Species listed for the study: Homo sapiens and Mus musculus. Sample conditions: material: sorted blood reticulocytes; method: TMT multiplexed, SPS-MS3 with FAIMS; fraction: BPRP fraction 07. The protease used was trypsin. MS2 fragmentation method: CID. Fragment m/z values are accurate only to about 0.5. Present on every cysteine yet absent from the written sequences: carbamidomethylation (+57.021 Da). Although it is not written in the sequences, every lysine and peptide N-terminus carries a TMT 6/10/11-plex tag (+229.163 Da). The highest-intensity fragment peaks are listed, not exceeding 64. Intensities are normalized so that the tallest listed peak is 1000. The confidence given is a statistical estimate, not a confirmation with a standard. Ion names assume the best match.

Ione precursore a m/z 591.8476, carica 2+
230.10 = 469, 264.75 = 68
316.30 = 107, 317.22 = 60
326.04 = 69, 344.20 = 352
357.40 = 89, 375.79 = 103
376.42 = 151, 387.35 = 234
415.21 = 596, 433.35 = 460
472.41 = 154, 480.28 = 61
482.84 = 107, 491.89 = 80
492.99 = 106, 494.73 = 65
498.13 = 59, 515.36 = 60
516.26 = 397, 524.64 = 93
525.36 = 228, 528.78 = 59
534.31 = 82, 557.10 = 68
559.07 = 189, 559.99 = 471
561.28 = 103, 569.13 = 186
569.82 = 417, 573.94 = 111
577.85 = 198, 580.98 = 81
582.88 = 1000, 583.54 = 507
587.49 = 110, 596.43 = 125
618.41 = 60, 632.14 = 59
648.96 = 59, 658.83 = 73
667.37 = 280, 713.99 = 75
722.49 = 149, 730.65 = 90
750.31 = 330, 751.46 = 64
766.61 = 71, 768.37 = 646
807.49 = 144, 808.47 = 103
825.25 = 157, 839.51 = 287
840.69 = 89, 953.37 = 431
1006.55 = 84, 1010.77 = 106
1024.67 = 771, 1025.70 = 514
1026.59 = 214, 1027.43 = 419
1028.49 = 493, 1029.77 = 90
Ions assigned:
| m/z | ion |
|---|---|
| 433.35 | y2 |
| 596.43 | y3 |
| 667.37 | y4 |
| 768.37 | y5 |
| 839.51 | y6 |
| 344.20 | b1 |
| 415.21 | b2 |
| 516.26 | b3 |
| 750.31 | b5 |
| 807.49 | b6 |
| 498.13 | b3-H2O |
| 316.30 | a1 |
| 387.35 | a2 |
| 582.88 | precursor-H2O^2+ |
| 840.69 | y6 13C |
First choice: NATAYGK
Est. probability: 99%
Mods: only the fixed ones
Monoisotopic mass: 1181.6810 Da
Error: -0.3 ppm
Share of listed intensity explained: 37%
Bond coverage: 6 of 6
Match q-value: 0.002
Protein's organism: Mus musculus
Order taken from the database: none